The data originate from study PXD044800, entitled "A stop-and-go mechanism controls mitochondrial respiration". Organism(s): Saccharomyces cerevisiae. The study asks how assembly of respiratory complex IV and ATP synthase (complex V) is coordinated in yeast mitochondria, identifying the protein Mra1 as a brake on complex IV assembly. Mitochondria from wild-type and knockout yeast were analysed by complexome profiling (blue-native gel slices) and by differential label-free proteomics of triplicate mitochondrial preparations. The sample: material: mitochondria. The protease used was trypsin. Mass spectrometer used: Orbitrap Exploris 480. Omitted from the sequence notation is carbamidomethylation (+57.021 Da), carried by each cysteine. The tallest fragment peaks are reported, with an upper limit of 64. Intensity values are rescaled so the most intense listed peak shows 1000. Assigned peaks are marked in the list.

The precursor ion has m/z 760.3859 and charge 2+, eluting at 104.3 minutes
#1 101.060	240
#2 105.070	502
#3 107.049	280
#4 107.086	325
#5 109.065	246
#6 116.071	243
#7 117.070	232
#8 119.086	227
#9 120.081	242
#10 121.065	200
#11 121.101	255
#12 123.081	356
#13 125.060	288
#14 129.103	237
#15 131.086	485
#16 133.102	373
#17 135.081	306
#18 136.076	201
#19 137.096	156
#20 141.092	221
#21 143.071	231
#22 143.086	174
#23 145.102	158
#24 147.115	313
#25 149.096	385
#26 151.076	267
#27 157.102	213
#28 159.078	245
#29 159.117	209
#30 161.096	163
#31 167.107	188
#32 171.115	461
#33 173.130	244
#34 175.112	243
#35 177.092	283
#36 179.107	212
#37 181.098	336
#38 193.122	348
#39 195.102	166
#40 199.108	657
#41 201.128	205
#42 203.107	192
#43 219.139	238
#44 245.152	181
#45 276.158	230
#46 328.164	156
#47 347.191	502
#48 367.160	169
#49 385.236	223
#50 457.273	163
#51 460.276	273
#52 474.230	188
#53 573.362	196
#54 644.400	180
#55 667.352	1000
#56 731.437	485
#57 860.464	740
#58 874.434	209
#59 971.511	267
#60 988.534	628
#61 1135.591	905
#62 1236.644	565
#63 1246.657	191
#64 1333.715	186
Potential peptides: no reliable match
Precursor neutral mass: 1518.757 Da